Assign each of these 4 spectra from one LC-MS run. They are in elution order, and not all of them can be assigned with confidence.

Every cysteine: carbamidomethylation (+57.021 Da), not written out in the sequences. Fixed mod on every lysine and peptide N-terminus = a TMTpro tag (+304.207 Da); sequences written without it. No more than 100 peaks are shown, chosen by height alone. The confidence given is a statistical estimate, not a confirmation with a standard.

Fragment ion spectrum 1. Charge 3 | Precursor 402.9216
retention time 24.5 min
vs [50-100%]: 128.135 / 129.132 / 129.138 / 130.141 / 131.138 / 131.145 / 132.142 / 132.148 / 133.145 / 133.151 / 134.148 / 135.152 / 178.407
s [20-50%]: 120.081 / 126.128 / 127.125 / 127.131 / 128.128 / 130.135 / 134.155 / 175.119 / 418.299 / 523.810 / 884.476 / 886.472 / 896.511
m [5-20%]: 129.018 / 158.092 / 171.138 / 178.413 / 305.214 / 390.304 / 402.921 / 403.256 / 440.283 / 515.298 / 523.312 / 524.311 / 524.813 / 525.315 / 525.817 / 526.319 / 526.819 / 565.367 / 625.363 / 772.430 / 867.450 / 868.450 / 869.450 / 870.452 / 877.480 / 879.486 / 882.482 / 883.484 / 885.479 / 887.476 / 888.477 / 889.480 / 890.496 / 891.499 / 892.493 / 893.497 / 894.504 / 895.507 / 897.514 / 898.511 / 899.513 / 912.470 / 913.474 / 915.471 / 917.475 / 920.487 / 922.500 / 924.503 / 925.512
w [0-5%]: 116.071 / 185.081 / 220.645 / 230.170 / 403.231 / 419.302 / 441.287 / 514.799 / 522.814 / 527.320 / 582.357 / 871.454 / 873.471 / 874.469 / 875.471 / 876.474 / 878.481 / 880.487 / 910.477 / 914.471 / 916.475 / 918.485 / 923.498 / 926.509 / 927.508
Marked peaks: no assignments
Call: unidentified
Neutral mass: 1205.743 Da

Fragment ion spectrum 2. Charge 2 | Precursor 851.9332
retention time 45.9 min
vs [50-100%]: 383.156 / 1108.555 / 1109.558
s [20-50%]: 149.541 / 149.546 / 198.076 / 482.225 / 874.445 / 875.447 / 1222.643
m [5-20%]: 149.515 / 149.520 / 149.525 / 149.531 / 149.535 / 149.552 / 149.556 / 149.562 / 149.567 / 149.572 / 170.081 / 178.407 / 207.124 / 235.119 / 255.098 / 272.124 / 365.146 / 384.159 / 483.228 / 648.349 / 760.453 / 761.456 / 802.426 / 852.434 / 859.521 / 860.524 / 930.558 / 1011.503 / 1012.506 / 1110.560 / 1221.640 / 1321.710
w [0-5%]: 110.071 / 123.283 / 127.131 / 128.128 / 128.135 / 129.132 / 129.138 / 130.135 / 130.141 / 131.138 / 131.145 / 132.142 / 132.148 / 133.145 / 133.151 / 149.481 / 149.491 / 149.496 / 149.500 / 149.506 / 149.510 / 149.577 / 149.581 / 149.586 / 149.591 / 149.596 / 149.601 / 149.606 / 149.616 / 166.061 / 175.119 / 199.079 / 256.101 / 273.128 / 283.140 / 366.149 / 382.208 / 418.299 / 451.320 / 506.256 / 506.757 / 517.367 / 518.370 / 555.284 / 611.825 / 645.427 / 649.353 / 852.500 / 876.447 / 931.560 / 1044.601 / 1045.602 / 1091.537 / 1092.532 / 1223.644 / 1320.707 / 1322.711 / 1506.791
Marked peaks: no assignments
Call: no peptide assigned
Neutral mass: 1701.852 Da

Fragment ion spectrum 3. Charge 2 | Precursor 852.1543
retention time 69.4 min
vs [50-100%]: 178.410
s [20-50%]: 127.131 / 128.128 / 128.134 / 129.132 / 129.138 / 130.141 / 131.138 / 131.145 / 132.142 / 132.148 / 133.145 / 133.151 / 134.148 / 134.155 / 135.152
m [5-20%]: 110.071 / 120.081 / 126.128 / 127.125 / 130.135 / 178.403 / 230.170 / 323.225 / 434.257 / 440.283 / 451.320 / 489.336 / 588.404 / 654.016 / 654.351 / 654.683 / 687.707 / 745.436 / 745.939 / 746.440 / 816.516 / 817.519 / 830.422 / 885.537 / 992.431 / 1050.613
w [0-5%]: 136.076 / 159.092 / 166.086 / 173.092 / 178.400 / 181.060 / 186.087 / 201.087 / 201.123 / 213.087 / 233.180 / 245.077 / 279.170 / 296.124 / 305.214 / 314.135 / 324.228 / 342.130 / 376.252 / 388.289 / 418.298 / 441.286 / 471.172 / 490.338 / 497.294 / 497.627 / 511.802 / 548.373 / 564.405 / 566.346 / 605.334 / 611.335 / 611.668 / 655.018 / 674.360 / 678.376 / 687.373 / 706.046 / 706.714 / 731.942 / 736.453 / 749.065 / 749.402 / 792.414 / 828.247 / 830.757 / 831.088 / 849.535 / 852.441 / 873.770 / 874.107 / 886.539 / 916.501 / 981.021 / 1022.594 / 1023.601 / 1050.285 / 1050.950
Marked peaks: no assignments
Call: no reliable match
Neutral mass: 1702.294 Da

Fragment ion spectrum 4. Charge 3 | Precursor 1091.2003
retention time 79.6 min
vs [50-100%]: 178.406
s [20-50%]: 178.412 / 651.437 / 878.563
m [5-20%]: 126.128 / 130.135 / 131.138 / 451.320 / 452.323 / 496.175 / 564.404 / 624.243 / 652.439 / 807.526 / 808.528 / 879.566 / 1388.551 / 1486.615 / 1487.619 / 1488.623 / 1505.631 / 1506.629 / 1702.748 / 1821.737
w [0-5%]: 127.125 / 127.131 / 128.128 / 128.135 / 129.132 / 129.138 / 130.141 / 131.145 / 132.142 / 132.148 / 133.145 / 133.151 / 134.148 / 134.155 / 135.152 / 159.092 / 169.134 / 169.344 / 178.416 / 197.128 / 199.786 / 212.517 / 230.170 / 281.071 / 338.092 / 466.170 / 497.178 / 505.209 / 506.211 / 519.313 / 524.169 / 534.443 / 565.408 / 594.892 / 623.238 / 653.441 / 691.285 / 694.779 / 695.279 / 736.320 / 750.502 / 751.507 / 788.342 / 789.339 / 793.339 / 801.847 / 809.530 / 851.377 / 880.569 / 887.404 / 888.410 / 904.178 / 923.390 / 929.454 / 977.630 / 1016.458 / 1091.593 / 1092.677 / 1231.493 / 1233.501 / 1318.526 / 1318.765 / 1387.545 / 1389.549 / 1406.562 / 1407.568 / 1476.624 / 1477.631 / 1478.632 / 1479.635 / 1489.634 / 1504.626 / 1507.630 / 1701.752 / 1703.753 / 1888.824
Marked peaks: no assignments
Call: none found
Neutral mass: 3270.579 Da

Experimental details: The sample under study is from Homo sapiens. Conditions of this sample: strain: HCT116; material: cell lysate; extract: soluble fraction after 48-58 °C heat gradient; multiplexed treatments: water control, O-acetyl-ADP-ribose, ADP-ribose, nicotinamide, NAD, AMP (1 mM each). Proteins were proteolysed with trypsin. Instrument used: Orbitrap Fusion Lumos. Fragmentation used: HCD.